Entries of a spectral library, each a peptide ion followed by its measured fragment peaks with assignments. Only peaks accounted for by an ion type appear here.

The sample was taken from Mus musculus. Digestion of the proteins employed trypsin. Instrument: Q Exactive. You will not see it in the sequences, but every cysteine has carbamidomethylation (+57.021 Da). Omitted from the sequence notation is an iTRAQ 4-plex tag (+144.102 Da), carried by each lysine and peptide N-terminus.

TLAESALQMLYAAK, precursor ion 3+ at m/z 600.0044
101.071   6 = imm Q
104.053   15 = imm M
136.076   100 = imm Y
145.108   15 = intact tag
242.150   11 = int LQ
246.156   9 = b1
291.215   59 = y1
359.240   8 = b2
362.252   46 = y2
430.278   14 = b3
433.289   45 = y3
559.320   18 = b4
596.353   48 = y4
628.342   20 = b5-H2O
646.353   21 = b5
699.379   37 = b6-H2O
709.439   12 = y5
717.391   53 = b6
830.476   23 = b7
840.479   10 = y6
958.531   23 = b8
Confidence: 99%

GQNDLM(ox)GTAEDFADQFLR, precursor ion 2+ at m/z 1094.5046
120.080   35 = imm F
145.108   39 = intact tag
175.119   76 = y1
202.130   13 = b1
330.189   21 = b2
444.232   32 = b3
559.259   100 = b4
563.330   84 = y4
672.338   29 = b5
896.462   48 = y7
1211.561   16 = y10
1369.636   19 = y12
1452.672   22 = y13-CH4SO
Confidence: 99%

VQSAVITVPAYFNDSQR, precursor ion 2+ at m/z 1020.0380
120.081   3 = imm F
136.076   6 = imm Y
141.102   5 = int PA-CO
145.109   44 = intact tag
158.092   7 = y1-NH3
169.097   16 = int PA
175.119   32 = y1
216.098   11 = int QS
216.182   22 = a1
230.077   4 = int ND
244.177   37 = b1
269.124   6 = int QSA-H2O
286.151   7 = y2-NH3
287.135   7 = int QSA
296.196   5 = int VIT-H2O
303.177   8 = y2
314.207   4 = int VIT
332.160   20 = int PAY
344.241   5 = a2
372.199   4 = y3-H2O
372.236   34 = b2
373.182   6 = y3-NH3
377.146   4 = int FND
386.204   6 = int QSAV
390.209   74 = y3
431.273   11 = a3
441.258   51 = b3-H2O
459.268   46 = b3
479.228   6 = int PAYF
488.209   5 = y4-NH3
502.311   21 = a4
505.236   6 = y4
512.295   82 = b4-H2O
530.305   100 = b4
540.211   5 = int YFND
601.380   9 = a5
602.253   8 = y5-NH3
619.279   4 = y5
629.374   60 = b5
708.299   10 = int PAYFND
742.458   7 = b6
749.317   4 = y6-NH3
766.348   5 = y6
825.496   17 = b7-H2O
929.410   6 = y7
1000.451   4 = y8
1080.476   13 = y9-NH3
1097.500   61 = y9
1196.571   13 = y10
1297.615   24 = y11
1410.701   19 = y12
1509.769   11 = y13
1580.807   6 = y14
1667.836   5 = y15
Confidence: 99%